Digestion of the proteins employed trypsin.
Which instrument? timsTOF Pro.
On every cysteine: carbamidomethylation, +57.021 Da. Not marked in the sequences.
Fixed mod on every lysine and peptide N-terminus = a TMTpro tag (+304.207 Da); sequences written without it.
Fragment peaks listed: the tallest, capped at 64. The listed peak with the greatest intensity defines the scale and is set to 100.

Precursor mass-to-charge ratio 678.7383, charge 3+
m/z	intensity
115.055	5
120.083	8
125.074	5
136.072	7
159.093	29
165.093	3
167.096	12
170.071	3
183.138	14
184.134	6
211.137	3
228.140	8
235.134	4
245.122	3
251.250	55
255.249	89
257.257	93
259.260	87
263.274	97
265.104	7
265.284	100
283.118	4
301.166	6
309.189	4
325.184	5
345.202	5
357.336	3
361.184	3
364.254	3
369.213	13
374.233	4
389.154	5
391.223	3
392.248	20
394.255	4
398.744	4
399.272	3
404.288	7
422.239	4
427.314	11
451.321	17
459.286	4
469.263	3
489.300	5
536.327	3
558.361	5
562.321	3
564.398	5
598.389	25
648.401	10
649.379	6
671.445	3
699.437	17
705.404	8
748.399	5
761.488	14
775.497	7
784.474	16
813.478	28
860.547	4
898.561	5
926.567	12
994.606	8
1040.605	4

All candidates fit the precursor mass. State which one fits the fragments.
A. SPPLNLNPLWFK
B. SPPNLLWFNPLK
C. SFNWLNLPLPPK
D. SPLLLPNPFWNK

SPPLNLNPLWFK (A). Matching the b and y ions to the spectrum gives 10 for A, 7 for B, 3 for C and 3 for D.

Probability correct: 99%
Fragment annotation: 451.321 -> y1 +K | 598.389 -> y2 +F | 784.474 -> y3 +W | 994.606 -> y5 +PL | 392.248 -> b1 +S | 489.300 -> b2 +P | 699.437 -> b4 +PL | 813.478 -> b5 +N | 926.567 -> b6 +L | 1040.605 -> b7 +N | 364.254 -> a1 | 558.361 -> a3 | 671.445 -> a4 | 422.239 -> int. PPLN | 120.083 -> imm. F | 159.093 -> imm. W